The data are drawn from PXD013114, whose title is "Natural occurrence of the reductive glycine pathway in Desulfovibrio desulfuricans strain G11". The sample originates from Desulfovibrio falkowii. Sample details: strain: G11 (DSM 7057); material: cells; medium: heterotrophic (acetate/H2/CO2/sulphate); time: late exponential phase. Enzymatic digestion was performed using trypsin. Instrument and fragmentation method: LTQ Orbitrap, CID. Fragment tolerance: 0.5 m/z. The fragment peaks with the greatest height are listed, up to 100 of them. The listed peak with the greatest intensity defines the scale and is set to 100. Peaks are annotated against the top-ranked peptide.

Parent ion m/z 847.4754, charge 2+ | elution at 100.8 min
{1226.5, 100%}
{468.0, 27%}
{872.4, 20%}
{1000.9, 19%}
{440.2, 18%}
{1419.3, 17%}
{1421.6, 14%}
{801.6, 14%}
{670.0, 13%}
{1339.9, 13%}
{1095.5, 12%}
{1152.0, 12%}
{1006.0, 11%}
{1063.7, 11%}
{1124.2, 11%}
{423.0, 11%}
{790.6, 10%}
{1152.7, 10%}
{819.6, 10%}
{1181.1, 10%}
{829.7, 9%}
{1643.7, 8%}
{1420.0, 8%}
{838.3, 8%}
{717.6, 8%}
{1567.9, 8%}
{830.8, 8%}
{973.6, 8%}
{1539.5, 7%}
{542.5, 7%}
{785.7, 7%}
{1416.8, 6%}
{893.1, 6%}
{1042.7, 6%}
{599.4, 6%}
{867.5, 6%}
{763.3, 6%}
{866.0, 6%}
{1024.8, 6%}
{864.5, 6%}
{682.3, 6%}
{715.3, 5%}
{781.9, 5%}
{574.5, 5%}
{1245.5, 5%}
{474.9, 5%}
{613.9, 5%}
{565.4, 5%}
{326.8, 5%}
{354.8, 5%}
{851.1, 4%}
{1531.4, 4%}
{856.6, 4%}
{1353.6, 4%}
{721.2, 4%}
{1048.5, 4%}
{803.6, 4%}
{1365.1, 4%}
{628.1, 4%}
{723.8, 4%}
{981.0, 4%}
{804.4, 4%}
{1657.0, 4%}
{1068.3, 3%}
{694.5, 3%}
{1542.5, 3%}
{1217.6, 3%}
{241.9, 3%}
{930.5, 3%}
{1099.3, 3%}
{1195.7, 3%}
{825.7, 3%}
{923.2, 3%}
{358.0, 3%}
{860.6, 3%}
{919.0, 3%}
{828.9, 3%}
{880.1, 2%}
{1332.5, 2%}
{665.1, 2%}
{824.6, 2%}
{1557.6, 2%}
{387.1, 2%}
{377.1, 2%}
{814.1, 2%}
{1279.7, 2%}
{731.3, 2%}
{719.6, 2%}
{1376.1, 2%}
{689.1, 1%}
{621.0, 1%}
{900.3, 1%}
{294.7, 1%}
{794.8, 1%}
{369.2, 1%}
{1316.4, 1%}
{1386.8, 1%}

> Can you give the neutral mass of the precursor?
1692.936 Da = 2 × (m/z − 1.00728).

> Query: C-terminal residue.
That is lysine (K).

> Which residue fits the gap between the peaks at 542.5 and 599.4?
Difference 56.9, in line with glycine (G) (residue mass 57.0).

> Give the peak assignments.
241.9 -> b3 | 440.2 -> a5 | 468.0 -> b5 | 542.5 -> y5 | 599.4 -> y6 | 613.9 -> y13^2+ | 694.5 -> b7 | 801.6 -> y8 | 838.3 -> precursor-H2O^2+ | 872.4 -> y9 | 1095.5 -> b12 | 1152.7 -> b13 | 1226.5 -> y13 | 1339.9 -> y14

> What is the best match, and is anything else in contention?
AGLLLPEGAAMAGPGLQK
Confidence: 90%
Next best: none close

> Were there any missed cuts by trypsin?
Missed cleavages: none.